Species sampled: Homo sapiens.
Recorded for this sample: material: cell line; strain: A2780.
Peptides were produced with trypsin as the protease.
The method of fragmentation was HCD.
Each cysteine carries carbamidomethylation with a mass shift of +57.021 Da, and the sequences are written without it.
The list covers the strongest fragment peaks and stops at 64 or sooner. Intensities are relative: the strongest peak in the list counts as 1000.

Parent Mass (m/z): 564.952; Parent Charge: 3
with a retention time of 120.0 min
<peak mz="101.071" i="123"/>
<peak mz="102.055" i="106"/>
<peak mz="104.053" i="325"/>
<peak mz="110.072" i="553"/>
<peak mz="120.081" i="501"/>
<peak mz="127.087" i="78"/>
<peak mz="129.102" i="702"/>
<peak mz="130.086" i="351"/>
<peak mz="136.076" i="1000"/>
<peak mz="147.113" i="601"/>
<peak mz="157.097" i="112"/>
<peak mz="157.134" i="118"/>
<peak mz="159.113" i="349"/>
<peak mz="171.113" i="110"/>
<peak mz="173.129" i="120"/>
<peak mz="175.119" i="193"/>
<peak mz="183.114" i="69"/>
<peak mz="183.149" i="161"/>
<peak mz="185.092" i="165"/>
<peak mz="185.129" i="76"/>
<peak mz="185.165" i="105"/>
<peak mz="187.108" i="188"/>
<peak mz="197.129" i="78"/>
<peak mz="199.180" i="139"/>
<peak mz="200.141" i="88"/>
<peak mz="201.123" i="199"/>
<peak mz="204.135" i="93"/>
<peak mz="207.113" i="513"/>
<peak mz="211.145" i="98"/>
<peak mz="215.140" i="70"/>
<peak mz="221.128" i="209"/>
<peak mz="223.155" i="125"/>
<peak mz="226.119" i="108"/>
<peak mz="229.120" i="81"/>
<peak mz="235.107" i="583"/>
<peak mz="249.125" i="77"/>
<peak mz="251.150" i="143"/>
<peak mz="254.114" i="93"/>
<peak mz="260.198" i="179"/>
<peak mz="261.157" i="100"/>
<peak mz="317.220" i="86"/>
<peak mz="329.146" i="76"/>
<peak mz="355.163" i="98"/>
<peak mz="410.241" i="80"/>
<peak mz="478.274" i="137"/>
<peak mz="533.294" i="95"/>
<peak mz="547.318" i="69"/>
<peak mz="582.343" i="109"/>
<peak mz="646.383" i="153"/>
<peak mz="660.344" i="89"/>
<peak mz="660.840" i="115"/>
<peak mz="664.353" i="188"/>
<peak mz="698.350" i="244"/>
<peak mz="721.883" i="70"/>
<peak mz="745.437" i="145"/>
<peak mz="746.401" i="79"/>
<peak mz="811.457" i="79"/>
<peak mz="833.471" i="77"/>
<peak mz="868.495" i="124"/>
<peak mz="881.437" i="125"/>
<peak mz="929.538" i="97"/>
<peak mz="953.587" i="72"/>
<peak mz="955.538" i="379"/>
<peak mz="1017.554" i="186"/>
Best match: YAMPSSTPLYHNAIK [0.90]
Elemental formula: C77H117N19O22S
Matched intensity: 53%
Bonds covered: 6 of 14
Protein match: B-cell CLL/lymphoma 9-like protein (BCL9L, Q86UU0)
Protein positions: 1094-1108
Species: Homo sapiens
Fragment ions: 147.113 [y1], 260.198 [y2], 582.343 [y5], 955.538 [y8], 478.274 [y8^2], 664.353 [y12^2], 235.107 [b2], 129.102 [y1-H2O], 130.086 [y1-NH3], 207.113 [a2], 157.097 [PS-CO internal], 157.134 [AI-CO internal], 183.149 [PL-CO internal], 185.092 [PS internal], 185.129 [AI internal], 211.145 [PL internal], 104.053 [immonium M], 110.072 [immonium H], 136.076 [immonium Y]